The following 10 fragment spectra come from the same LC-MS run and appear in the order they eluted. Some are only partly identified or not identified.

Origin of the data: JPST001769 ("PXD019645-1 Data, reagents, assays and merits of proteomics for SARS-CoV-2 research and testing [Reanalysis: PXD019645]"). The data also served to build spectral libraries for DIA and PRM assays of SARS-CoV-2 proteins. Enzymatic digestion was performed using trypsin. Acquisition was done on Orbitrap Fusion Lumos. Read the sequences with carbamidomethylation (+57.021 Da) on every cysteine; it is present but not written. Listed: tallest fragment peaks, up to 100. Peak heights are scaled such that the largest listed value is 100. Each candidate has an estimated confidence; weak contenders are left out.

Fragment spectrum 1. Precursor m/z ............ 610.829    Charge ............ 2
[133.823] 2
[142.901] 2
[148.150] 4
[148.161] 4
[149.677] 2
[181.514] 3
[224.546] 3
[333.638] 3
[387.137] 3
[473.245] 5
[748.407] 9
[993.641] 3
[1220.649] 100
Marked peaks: y7 at 748.407 | b4 at 473.245 | parent at 1220.649
Peptide candidates:
1) STQRPPPPQGR [60%]
2) none of these [40%]

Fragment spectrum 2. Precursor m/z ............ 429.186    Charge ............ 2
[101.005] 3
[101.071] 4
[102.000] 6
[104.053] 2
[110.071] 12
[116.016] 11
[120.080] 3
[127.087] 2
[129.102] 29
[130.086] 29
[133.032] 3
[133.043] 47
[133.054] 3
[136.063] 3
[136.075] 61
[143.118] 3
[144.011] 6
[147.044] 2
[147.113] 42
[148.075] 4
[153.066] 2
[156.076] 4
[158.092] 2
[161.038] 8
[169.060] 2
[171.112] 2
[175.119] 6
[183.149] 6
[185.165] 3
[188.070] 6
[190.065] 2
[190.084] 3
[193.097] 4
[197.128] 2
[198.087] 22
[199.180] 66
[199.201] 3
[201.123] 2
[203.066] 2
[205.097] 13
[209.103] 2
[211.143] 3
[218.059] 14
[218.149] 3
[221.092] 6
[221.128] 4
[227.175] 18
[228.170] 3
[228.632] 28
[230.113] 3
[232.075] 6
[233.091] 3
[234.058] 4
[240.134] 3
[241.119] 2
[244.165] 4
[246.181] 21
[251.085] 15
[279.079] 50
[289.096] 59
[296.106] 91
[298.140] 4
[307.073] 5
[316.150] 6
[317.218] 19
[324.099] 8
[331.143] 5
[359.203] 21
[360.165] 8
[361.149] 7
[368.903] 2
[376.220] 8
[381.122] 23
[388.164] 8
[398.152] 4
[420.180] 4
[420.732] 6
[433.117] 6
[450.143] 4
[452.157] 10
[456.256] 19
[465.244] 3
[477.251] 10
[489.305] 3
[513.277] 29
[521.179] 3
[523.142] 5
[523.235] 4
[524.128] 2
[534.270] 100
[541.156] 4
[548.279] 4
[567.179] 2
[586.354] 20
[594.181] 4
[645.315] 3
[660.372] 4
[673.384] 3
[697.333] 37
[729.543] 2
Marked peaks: y1 at 147.113 | y2 at 246.181 | y3 at 317.218 | y4 at 477.251 | y5 at 534.270 | y6 at 697.333 | b2 at 324.099 | b3 at 381.122 | b4 at 541.156 | y1-H2O at 129.102 | y1-NH3 at 130.086 | y2-H2O at 228.170 | b4-H2O at 523.142 | b5-H2O at 594.181 | a1 at 133.043 | a2 at 296.106 | parent-H2O++ at 420.180 | AV-CO internal at 143.118 | AV internal at 171.112 | GC-CO internal at 190.065 | YG-CO internal at 193.097 | GC internal at 218.059 | YG internal at 221.092 | CA internal at 232.075 | GCA internal at 289.096 | CAV internal at 331.143 | GCAV internal at 388.164 | YGCA internal at 452.157 | imm(Y) at 136.075
Peptide candidates:
1) CYGCAVK [99%]
Theoretical neutral mass: 856.3571 Da

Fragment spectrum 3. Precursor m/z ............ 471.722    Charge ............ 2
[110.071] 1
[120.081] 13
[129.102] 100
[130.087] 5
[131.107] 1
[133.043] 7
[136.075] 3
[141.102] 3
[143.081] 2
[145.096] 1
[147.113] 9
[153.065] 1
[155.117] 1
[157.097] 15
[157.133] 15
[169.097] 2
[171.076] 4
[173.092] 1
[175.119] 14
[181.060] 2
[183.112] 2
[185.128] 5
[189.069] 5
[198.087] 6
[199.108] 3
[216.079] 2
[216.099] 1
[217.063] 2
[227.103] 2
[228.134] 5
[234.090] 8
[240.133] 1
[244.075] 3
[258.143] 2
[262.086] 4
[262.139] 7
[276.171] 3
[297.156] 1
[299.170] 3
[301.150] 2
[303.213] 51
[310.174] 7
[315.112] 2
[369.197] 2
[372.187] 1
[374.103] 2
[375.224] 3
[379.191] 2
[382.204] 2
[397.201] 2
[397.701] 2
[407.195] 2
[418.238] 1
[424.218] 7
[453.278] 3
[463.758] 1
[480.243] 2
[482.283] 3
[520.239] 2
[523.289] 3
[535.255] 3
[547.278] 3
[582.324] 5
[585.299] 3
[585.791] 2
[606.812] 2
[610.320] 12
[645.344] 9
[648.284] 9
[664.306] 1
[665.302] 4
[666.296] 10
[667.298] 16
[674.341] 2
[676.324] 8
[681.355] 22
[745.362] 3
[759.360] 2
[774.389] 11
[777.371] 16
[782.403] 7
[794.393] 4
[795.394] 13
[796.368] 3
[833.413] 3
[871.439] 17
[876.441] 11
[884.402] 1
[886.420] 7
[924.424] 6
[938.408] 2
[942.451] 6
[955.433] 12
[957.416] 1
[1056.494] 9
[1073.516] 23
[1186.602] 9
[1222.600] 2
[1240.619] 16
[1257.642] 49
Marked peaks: y1 at 147.113 | y2 at 310.174 | y3 at 424.218 | y4 at 523.289 | y5 at 610.320 | y6 at 681.355 | y7 at 782.403 | b2 at 262.086 | y1-H2O at 129.102 | y1-NH3 at 130.087 | y3-NH3 at 407.195 | b2-H2O at 244.075 | b3-H2O at 315.112 | a1 at 133.043 | a2 at 234.090 | imm(Y) at 136.075
Peptide candidates:
1) CTASVNYK [90%]
Theoretical neutral mass: 941.4277 Da

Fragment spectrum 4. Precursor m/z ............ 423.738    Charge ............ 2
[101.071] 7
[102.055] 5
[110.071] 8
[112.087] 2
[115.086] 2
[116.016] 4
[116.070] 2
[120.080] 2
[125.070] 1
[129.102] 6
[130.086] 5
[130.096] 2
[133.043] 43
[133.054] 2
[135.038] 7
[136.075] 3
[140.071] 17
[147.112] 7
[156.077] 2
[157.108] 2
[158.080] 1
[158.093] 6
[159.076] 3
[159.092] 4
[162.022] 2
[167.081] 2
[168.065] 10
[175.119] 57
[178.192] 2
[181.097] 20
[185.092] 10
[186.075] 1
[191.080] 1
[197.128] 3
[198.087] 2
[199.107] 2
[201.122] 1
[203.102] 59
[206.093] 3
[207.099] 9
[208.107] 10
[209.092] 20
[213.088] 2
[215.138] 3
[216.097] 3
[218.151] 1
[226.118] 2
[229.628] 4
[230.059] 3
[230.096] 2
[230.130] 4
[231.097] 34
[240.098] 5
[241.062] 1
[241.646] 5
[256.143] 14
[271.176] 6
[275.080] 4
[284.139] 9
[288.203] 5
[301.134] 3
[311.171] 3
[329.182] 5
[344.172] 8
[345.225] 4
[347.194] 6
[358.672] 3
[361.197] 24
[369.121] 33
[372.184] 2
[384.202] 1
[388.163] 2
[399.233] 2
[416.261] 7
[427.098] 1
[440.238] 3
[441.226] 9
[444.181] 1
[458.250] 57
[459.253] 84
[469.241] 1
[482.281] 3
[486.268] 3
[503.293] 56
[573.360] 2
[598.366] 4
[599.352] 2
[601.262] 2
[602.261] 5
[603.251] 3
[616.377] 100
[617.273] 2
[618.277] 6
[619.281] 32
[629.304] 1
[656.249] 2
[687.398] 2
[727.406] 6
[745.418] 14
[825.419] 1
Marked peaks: y1 at 175.119 | y2 at 288.203 | y3 at 416.261 | y4 at 503.293 | y5 at 616.377 | y6 at 745.418 | b2 at 231.097 | y1-H2O at 157.108 | y1-NH3 at 158.093 | y2-NH3 at 271.176 | y3-NH3 at 399.233 | y4-NH3 at 486.268 | y5-H2O at 598.366 | y5-NH3 at 599.352 | y6-H2O at 727.406 | b2-H2O at 213.088 | a2 at 203.102 | LSQ-H2O internal at 311.171 | LSQ internal at 329.182 | imm(Q) at 101.071 | imm(E) at 102.055 | imm(R-NH3) at 112.087
Peptide candidates:
1) TELSQLR [99%]
Theoretical neutral mass: 845.4607 Da

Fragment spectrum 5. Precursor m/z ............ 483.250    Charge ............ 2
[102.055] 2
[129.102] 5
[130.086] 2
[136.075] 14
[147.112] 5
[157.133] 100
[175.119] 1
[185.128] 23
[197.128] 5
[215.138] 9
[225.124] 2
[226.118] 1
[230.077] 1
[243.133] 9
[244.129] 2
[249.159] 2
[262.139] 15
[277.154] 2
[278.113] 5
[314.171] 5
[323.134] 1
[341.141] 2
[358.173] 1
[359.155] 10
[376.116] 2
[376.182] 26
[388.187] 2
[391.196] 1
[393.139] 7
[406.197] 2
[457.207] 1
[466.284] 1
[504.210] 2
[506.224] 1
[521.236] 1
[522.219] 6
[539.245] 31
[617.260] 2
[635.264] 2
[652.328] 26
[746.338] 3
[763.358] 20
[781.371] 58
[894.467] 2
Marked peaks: y1 at 147.112 | y2 at 262.139 | y3 at 376.182 | y4 at 539.245 | y5 at 652.328 | y6 at 781.371 | b2 at 185.128 | b3 at 314.171 | y1-H2O at 129.102 | y1-NH3 at 130.086 | y2-H2O at 244.129 | y3-H2O at 358.173 | y3-NH3 at 359.155 | y4-H2O at 521.236 | y4-NH3 at 522.219 | y6-H2O at 763.358 | a2 at 157.133 | IE-CO internal at 215.138 | IE-H2O internal at 225.124 | ND internal at 230.077 | IE internal at 243.133 | LY-CO internal at 249.159 | LY internal at 277.154 | YN internal at 278.113 | ELY-H2O internal at 388.187 | LYN internal at 391.196 | YND internal at 393.139 | ELY internal at 406.197 | LYND internal at 506.224 | imm(E) at 102.055 | imm(Y) at 136.075
Peptide candidates:
1) AIELYNDK [99%]
Theoretical neutral mass: 964.4866 Da

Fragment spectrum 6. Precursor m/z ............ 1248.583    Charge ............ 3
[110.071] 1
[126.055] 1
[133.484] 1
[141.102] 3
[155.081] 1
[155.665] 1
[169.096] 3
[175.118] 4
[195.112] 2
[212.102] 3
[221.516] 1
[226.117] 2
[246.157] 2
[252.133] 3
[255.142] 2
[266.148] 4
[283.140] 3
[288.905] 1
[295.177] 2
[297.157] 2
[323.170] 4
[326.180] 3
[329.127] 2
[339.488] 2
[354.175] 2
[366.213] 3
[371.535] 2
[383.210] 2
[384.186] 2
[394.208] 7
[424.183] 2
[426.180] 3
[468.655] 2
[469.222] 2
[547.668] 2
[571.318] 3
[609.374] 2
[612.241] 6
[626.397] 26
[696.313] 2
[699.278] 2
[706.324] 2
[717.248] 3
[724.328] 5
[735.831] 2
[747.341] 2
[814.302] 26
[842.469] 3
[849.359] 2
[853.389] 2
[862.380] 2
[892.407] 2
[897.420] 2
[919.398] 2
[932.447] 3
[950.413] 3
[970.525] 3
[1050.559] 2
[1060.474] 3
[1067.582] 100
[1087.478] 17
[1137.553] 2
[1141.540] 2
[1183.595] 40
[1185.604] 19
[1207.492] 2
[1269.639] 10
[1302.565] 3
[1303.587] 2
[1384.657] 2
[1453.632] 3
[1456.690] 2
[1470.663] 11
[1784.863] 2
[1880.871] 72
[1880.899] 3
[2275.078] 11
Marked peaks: y1 at 175.118 | y2 at 246.157 | y6 at 626.397 | y8 at 842.469 | y10 at 970.525 | y11 at 1067.582 | y13 at 1269.639 | y14 at 1384.657 | y18++ at 892.407 | y19 at 1880.871 | y24++ at 1137.553 | b2 at 169.096 | b3 at 226.117 | b4 at 283.140 | b5 at 354.175 | b9 at 724.328 | b11 at 950.413 | b12 at 1087.478 | b16 at 1470.663 | b16++ at 735.831 | b21++ at 932.447 | y6-NH3 at 609.374 | y11-NH3 at 1050.559 | b9-H2O at 706.324 | b16-NH3 at 1453.632 | a2 at 141.102 | a4 at 255.142 | a5 at 326.180 | PG internal at 155.081 | PP internal at 195.112 | NP internal at 212.102 | PPG internal at 252.133 | APP internal at 266.148 | PGAA internal at 297.157 | PPGA internal at 323.170 | PAC internal at 329.127 | PATN internal at 384.186 | PPGAA internal at 394.208 | PPAC internal at 426.180 | PPACAD internal at 612.241 | imm(H) at 110.071
Peptide candidates:
1) APGGAGPSEPEHPATNPPGAAPPACADSDPGASEPGLLAR [90%]
Theoretical neutral mass: 3742.7282 Da

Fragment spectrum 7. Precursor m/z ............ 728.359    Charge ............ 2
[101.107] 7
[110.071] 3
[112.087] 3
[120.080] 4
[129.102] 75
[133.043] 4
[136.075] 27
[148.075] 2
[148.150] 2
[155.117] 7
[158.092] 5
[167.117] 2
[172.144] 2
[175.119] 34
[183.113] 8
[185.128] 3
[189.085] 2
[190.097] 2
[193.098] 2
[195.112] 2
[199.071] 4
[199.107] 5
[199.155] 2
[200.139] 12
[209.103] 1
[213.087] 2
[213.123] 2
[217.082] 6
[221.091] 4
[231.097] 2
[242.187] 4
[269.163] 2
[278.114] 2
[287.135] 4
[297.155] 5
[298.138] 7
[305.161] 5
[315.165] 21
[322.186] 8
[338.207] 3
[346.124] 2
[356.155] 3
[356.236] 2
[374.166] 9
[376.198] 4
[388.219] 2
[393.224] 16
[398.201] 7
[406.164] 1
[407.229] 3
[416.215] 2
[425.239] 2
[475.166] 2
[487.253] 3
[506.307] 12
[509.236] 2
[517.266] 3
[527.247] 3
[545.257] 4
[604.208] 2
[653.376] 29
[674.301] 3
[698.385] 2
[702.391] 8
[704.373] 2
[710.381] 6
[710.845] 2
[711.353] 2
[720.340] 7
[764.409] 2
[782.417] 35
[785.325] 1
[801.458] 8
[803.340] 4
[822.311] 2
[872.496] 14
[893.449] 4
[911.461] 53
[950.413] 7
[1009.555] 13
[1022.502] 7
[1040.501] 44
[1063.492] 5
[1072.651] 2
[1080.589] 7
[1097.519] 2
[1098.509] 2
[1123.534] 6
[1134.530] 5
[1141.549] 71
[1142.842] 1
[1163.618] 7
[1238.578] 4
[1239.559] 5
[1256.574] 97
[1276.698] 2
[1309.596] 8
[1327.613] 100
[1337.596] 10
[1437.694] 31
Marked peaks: y1 at 175.119 | y2 at 322.186 | y3 at 393.224 | y4 at 506.307 | y5 at 653.376 | y6 at 782.417 | y7 at 911.461 | y8 at 1040.501 | y9 at 1141.549 | y10 at 1256.574 | y11 at 1327.613 | b2 at 200.139 | b3 at 315.165 | b4 at 416.215 | b5 at 545.257 | b6 at 674.301 | b7 at 803.340 | b8 at 950.413 | b9 at 1063.492 | b10 at 1134.530 | y1-NH3 at 158.092 | y2-NH3 at 305.161 | y3-NH3 at 376.198 | y6-H2O at 764.409 | y7-H2O at 893.449 | y9-H2O at 1123.534 | y10-NH3 at 1239.559 | y11-H2O at 1309.596 | b2-NH3 at 183.113 | b3-H2O at 297.155 | b3-NH3 at 298.138 | b4-H2O at 398.201 | b5-H2O at 527.247 | b7-H2O at 785.325 | a1 at 101.107 | a2 at 172.144 | a4 at 388.219 | LA internal at 185.128 | DT-CO internal at 189.085 | DT-H2O internal at 199.071 | TE-H2O internal at 213.087 | DT internal at 217.082 | TE internal at 231.097 | DTE internal at 346.124 | DTEE internal at 475.166 | imm(R-NH3) at 112.087 | imm(F) at 120.080
Peptide candidates:
1) KADTEEEFLAFR [99%]
Theoretical neutral mass: 1454.7042 Da

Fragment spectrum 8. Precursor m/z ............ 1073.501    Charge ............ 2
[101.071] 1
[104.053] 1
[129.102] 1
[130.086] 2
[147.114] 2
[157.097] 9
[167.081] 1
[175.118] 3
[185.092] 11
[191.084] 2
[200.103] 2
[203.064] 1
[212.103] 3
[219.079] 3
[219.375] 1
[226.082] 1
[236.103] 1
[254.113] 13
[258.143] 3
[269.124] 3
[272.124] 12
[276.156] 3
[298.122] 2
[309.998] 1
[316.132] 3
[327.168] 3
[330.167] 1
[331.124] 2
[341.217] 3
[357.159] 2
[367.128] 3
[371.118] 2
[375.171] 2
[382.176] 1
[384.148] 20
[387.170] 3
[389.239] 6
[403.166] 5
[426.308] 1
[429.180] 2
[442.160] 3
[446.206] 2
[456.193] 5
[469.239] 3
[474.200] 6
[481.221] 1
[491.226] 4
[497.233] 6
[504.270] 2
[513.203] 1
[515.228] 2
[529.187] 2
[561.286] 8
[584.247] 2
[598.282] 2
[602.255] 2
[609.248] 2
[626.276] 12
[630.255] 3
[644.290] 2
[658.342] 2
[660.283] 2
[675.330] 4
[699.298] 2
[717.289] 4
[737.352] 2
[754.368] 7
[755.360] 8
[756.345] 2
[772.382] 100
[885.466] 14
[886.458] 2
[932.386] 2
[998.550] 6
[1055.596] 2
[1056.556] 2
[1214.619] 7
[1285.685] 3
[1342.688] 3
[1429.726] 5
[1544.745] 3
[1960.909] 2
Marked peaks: y1 at 147.114 | y2 at 276.156 | y3 at 389.239 | y4 at 504.270 | y5 at 561.286 | y6 at 675.330 | y7 at 772.382 | y8 at 885.466 | y9 at 998.550 | y11 at 1214.619 | y12 at 1285.685 | y13 at 1342.688 | y14 at 1429.726 | y15 at 1544.745 | b2 at 185.092 | b3 at 272.124 | b4 at 403.166 | b5 at 474.200 | b6 at 602.255 | b7 at 717.289 | b10 at 932.386 | y1-H2O at 129.102 | y1-NH3 at 130.086 | y2-H2O at 258.143 | y7-H2O at 754.368 | y7-NH3 at 755.360 | b2-H2O at 167.081 | b3-H2O at 254.113 | b5-H2O at 456.193 | b6-H2O at 584.247 | a2 at 157.097 | a4 at 375.171 | a5 at 446.206 | SM-CO internal at 191.084 | AQ internal at 200.103 | DS internal at 203.064 | PN internal at 212.103 | SM internal at 219.079 | PNG internal at 269.124 | PSM-H2O internal at 298.122 | PSM internal at 316.132 | SEL internal at 330.167 | QDS internal at 331.124 | PSMA internal at 387.170 | PNGDL internal at 497.233 | PSMAQ internal at 515.228 | PNGDLE internal at 626.276 | PSMAQD internal at 630.255 | imm(Q) at 101.071 | imm(M) at 104.053
Peptide candidates:
1) SPSMAQDSGASELLPNGDLEK [99%]
Theoretical neutral mass: 2144.9896 Da

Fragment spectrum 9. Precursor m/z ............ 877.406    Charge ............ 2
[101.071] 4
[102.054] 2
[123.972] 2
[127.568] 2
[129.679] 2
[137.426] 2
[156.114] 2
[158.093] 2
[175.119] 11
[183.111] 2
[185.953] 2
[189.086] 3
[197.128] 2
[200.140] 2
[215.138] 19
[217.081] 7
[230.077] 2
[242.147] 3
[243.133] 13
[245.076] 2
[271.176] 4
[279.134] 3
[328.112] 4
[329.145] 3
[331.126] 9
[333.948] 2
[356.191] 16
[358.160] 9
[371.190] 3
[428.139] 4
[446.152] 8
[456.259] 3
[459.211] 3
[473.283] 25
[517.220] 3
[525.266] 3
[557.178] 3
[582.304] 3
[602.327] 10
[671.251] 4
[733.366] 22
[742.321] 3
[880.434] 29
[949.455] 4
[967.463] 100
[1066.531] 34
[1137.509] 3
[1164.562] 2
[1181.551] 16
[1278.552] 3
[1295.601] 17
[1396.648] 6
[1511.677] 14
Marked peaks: y1 at 175.119 | y5 at 473.283 | y6 at 602.327 | y7 at 733.366 | y8 at 880.434 | y9 at 967.463 | y10 at 1066.531 | y11 at 1181.551 | y12 at 1295.601 | y13 at 1396.648 | y14 at 1511.677 | b2 at 243.133 | b3 at 358.160 | b4 at 459.211 | y1-NH3 at 158.093 | y2-NH3 at 271.176 | y5-NH3 at 456.259 | y9-H2O at 949.455 | b6-NH3 at 671.251 | a2 at 215.138 | DT-CO internal at 189.086 | DT internal at 217.081 | ND internal at 230.077 | GAL internal at 242.147 | ED internal at 245.076 | NDV internal at 329.145 | DTN internal at 331.126 | DTND internal at 446.152 | imm(E) at 102.054
Peptide candidates:
1) LEDTNDVSFMEGGALR [99%]
Theoretical neutral mass: 1752.7989 Da

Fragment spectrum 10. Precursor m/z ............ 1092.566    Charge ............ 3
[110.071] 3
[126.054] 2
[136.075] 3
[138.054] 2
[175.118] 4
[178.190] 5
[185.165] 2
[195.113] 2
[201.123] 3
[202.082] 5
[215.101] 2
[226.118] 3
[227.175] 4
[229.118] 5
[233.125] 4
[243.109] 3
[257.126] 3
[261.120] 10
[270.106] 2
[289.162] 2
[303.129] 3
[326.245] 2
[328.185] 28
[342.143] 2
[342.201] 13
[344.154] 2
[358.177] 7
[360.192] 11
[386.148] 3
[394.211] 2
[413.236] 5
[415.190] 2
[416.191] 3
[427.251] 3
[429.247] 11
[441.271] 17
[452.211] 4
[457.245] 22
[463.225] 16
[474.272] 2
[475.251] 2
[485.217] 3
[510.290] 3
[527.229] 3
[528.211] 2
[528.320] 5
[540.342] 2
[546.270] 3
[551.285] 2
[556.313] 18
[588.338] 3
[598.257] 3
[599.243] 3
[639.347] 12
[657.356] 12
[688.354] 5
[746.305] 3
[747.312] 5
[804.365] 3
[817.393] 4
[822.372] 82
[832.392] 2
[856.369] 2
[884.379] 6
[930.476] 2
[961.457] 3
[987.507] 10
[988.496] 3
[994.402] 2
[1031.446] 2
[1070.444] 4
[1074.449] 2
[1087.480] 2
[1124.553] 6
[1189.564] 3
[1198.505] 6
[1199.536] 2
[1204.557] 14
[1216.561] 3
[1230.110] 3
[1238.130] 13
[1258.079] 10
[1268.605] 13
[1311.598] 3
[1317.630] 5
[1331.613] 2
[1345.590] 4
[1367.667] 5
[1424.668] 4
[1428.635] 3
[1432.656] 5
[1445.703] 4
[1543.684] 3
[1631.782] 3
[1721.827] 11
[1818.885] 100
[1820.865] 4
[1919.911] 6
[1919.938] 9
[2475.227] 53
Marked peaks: y1 at 175.118 | y3 at 289.162 | y5 at 546.270 | y7 at 688.354 | y8 at 817.393 | y9 at 930.476 | y10 at 987.507 | y11 at 1124.553 | y13 at 1268.605 | y14 at 1367.667 | y17 at 1721.827 | y18 at 1818.885 | y19 at 1919.938 | y24 at 2475.227 | y24++ at 1238.130 | b2 at 215.101 | b3 at 328.185 | b4 at 441.271 | b5 at 540.342 | LLV internal at 326.245 | DLL internal at 342.201 | PPY internal at 358.177 | PYV internal at 360.192 | PPQE internal at 452.211 | PPYV internal at 457.245 | LVFN internal at 474.272 | PPQEV internal at 551.285 | PPYVV internal at 556.313 | PPYVVT internal at 657.356 | imm(H) at 110.071 | imm(Y) at 136.075
Peptide candidates:
1) VDLLVFNPPYVVTPPQEVGSHGIEAAWAGGR [99%]
Theoretical neutral mass: 3274.6775 Da